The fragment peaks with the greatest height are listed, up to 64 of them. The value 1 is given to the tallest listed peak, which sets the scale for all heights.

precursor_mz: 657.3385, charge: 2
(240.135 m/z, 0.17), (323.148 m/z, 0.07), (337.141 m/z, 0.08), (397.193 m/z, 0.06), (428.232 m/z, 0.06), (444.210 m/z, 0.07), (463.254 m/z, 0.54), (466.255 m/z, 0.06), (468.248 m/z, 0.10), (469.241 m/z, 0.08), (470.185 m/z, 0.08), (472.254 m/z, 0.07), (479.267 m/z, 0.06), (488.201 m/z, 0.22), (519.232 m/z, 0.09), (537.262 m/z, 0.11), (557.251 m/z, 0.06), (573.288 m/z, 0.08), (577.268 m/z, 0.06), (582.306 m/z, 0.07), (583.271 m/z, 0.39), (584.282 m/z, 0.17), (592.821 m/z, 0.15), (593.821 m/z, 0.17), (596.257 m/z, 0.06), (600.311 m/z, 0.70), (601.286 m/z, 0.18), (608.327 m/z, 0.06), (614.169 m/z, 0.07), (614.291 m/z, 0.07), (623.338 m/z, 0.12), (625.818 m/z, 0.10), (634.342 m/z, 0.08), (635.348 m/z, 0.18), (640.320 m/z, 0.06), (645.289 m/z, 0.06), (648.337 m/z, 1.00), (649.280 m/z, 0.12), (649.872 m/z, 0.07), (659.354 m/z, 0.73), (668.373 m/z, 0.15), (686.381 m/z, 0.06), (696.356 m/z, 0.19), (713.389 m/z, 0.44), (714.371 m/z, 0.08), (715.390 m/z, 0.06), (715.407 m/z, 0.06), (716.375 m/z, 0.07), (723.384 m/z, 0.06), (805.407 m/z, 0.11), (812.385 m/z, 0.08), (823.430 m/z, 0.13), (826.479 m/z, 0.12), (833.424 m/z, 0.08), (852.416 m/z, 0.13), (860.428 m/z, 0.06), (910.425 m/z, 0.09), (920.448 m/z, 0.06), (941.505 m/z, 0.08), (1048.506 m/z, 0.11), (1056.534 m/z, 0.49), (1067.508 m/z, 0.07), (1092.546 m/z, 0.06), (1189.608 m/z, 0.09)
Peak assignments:
ion	m/z
y4	463.25
y5 +H	600.31
y6 +I	713.39
y8 +EV	941.51
y9 +D	1056.53
y10^2 +K	592.82
b5	601.29
b6 +I	714.37
b10^2	584.28
y5-H2O	582.31
b2-H2O	240.14
b5-H2O	583.27
b6-H2O	696.36
b7-H2O	833.42
a5	573.29
p-H2O^2	648.34
Proposed peptide: EKDEVIHTSQK - low, 50%; alternatively KEDEVIHTSQK - very low, 20%
These differ by one swap of neighbours.

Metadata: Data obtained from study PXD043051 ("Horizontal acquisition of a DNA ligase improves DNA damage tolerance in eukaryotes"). Sample: Adineta vaga. Conditions of this sample: material: whole animal soluble protein extract. Proteolytic enzyme: trypsin. The instrument used was timsTOF Pro.